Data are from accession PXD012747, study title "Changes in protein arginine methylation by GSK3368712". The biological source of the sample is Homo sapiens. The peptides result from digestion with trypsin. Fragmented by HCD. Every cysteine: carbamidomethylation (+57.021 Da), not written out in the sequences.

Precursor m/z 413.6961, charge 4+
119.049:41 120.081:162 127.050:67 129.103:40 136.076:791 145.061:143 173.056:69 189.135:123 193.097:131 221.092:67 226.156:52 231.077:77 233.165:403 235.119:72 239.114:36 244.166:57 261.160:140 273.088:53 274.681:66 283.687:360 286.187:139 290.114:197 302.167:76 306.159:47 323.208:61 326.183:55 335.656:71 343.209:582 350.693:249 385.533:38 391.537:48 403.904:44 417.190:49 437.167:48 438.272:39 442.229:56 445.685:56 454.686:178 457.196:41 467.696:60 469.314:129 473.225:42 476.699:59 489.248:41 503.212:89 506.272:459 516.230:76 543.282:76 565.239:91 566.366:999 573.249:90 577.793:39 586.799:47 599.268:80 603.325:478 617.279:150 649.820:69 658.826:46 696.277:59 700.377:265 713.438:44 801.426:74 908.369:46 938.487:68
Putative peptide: DGYGSPHHTPPYGPR[+14.0157] 99%
Calculated mass: 1650.7539 Da | Intensity explained: 50% | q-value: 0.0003 | Source protein: M-phase-specific PLK1-interacting protein (MPLKIP, Q8TAP9) | Residues: 43-57 | Measured neutral mass: 1650.755 Da | Order taken from the database: D1-G2, G4-S5, P6-H7
Explained peaks: 136.076 (immonium Y), 145.061 (a2), 173.056 (b2), 189.135 (y1), 193.097 (int(GY-CO)), 221.092 (int(GY)), 235.119 (int(PH)), 239.114 (int(HT)), 286.187 (y2), 302.167 (y5^2+), 326.183 (y3-NH3), 343.209 (y3), 350.693 (y6^2+), 391.537 (y10^3+), 467.696 (b9-H2O^2+), 473.225 (int(PHHT)), 476.699 (b9^2+), 489.248 (y4-NH3), 506.272 (y4), 577.793 (y10-H2O^2+), 586.799 (y10^2+), 603.325 (y5), 649.820 (y12-H2O^2+), 658.826 (y12^2+), 696.277 (b7-H2O), 700.377 (y6), 801.426 (y7), 938.487 (y8)